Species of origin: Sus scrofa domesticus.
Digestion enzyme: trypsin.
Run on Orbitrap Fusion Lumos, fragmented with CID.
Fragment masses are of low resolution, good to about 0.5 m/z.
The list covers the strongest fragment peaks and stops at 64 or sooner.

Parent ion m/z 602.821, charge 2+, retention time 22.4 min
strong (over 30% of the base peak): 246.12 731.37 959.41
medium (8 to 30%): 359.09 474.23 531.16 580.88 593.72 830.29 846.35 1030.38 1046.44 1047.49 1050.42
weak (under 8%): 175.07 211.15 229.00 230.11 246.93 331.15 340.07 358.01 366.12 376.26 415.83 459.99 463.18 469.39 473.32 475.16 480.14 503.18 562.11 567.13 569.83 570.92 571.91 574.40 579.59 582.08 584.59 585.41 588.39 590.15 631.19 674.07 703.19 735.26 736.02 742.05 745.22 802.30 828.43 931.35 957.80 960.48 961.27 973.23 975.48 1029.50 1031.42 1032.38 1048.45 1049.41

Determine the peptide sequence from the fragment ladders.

The precursor ion at m/z 602.821 carries charge 2+, so its neutral mass is 1203.627 Da.

y-ion series, C-terminus onward, starting at 19.018 (water plus a proton):
y2 246.12: +227.10 = a gap that could be A + R, or L/I + N, or Q + V
y4 474.23: +228.11 = a gap that could be D + L/I, or E + V, or M + P, or N + N
y(n) 745.22: +270.99 = a gap that could be D + R
y(n) 846.35: +101.13 = T
Delta (MH+ - last y): 358.28 = E with the terminal +229.16

b-ion ladder, read starting at the N-terminus, from a single proton (1.007):
b1 359.09: +358.08 = E with the terminal +229.16
b2 459.99: +100.90 = T
b3 531.16: +71.17 = A
b5 731.37: +200.21 = a gap that could be A + E, or L/I + S, or T + V
b6 830.29: +98.92 = V
b7 959.41: +129.12 = E
b8 1030.38: +70.97 = A
Interval from the last b ion to the full peptide (MH+ less H2O): 156.24 = R

That gives (tmt)-ETA[200.21 Da]VEAR; these steps do not settle the rest.

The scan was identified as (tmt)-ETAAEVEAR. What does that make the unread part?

200.21 = AE (calculated 200.080)
Whole peptide: calculated 1203.630 Da, measured 1203.627.

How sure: 0.99
Identified fragments:
y2	246.12
y4	474.23
y7	745.22
y8	846.35
b1	359.09
b2	459.99
b3	531.16
b5	731.37
b6	830.29
b7	959.41
b8	1030.38
y2-NH3	229.00
a1	331.15
a5	703.19
a7	931.35
parent-H2O++	593.72
y4 M+1	475.16
b7 M+1	960.48
b8 M+1	1031.42